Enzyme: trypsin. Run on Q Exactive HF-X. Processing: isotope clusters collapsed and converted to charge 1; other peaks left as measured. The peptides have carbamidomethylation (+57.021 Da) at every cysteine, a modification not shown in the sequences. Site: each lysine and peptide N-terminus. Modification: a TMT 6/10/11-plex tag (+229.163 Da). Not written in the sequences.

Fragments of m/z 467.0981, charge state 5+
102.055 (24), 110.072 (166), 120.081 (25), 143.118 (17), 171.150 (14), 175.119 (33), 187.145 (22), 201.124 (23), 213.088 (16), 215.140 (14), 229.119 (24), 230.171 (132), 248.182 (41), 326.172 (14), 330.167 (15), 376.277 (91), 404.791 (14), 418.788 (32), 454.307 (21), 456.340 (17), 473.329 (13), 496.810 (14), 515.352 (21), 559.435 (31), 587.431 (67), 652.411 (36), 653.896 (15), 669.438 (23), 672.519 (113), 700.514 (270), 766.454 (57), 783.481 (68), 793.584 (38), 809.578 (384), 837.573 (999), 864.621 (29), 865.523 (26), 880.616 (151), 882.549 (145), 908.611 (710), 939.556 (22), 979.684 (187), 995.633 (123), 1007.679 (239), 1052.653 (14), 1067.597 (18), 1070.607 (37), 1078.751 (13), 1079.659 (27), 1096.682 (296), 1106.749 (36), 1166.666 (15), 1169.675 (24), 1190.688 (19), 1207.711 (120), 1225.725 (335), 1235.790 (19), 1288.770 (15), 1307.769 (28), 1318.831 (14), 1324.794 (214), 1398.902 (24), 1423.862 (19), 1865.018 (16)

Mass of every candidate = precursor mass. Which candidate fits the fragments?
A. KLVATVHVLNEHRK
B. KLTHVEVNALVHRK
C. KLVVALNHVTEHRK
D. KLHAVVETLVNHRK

D: KLHAVVETLVNHRK. b and y ions with a match: 4 for A, 4 for B, 4 for C and 16 for D.

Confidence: very strong, 99%
Matched peaks:
376.28,y1
669.44,y3
783.48,y4
882.55,y5
995.63,y6
1096.68,y7
1225.73,y8
1324.79,y9
1423.86,y10
587.43,b1
700.51,b2
837.57,b3
908.61,b4
1007.68,b5
1106.75,b6
1235.79,b7
515.35,y2-17
652.41,y3-17
766.45,y4-17
865.52,y5-17
1079.66,y7-17
1207.71,y8-18
1307.77,y9-17
653.90,y9-18^2
1318.83,b8-18
559.44,a1
672.52,a2
809.58,a3
880.62,a4
979.68,a5
1078.75,a6
187.15,internal-TL-28
201.12,internal-VE-28
215.14,internal-TL
229.12,internal-VE
330.17,internal-VET
102.06,imm E
110.07,imm H
230.17,tag ion